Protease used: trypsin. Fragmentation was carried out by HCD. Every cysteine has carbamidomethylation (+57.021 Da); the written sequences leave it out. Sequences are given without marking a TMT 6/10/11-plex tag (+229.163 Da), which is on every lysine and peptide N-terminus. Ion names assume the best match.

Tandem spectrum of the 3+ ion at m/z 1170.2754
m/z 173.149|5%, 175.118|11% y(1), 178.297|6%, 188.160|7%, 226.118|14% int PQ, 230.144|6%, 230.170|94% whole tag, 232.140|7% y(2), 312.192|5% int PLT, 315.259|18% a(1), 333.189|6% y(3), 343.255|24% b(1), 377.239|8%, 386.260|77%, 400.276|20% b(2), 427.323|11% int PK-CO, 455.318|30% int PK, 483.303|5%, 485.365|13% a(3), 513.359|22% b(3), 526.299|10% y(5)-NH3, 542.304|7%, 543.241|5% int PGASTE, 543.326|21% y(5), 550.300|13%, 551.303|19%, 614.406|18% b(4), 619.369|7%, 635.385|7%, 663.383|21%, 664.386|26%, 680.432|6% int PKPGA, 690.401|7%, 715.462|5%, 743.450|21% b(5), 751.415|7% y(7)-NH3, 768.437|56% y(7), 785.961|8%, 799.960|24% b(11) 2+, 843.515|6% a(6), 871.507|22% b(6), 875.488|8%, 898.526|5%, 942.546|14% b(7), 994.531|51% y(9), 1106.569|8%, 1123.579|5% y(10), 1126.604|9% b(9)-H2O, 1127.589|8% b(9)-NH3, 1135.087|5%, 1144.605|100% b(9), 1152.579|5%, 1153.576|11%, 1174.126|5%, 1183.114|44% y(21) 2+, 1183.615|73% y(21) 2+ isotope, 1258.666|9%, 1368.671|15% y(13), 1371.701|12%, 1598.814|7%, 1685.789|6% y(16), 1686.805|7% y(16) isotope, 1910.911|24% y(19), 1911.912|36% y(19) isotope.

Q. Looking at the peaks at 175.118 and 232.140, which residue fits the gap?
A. Between the peaks lies a gap of 57.022, matching glycine (G), for which the residue mass is 57.021.

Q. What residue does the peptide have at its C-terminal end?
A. R (arginine).

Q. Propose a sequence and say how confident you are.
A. LGLTEQASDPKPGASTEGSTEPEPQPLTGR (high)

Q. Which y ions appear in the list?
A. y1, y2, y3, y5, y7, y9, y10, y13, y16, y19 and y21.